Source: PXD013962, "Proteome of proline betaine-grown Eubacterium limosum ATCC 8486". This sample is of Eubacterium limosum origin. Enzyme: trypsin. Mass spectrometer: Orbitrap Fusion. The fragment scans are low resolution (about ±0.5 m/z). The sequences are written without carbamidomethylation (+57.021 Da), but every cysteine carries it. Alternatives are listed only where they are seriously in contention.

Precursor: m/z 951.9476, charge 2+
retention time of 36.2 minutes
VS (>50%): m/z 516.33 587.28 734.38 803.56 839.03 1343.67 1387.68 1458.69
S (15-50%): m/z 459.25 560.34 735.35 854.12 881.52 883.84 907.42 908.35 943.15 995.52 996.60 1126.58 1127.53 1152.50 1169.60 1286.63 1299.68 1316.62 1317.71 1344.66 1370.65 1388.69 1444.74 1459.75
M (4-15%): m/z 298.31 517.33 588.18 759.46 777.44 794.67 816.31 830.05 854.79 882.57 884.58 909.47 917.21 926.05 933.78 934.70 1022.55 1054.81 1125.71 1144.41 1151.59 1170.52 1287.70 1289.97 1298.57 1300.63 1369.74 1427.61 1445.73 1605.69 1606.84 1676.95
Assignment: LLAFDGCMNFFAGPTNK, 0.99
PTMs: only the fixed ones | Precursor error: +0.1 ppm | Cleavages seen: 12 of 16 | Order taken from the database: P14-K17
Fragment ions: 298.31 -> b3 | 459.25 -> y4 | 516.33 -> y5 | 517.33 -> y5 13C | 560.34 -> b5 | 587.28 -> y6 | 588.18 -> y6 13C | 734.38 -> y7 | 735.35 -> y7 13C | 759.46 -> b7-H2O | 777.44 -> b7 | 803.56 -> y14++ | 830.05 -> y15-H2O++ | 839.03 -> y15++ | 881.52 -> y8 | 882.57 -> y8 13C | 943.15 -> precursor-H2O++ | 995.52 -> y9 | 996.60 -> y9 13C | 1022.55 -> b9 | 1126.58 -> y10 | 1127.53 -> y10 13C | 1151.59 -> b10-H2O | 1152.50 -> b10-NH3 | 1169.60 -> b10 | 1170.52 -> b10 13C | 1286.63 -> y11 | 1287.70 -> y11 13C | 1298.57 -> b11-H2O | 1299.68 -> b11-NH3 | 1300.63 -> b11-NH3 13C | 1316.62 -> b11 | 1317.71 -> b11 13C | 1343.67 -> y12 | 1344.66 -> y12 13C | 1369.74 -> b12-H2O | 1370.65 -> b12-NH3 | 1387.68 -> b12 | 1388.69 -> b12 13C | 1427.61 -> b13-NH3 | 1444.74 -> b13 | 1445.73 -> b13 13C | 1458.69 -> y13 | 1459.75 -> y13 13C | 1605.69 -> y14 | 1606.84 -> y14 13C | 1676.95 -> y15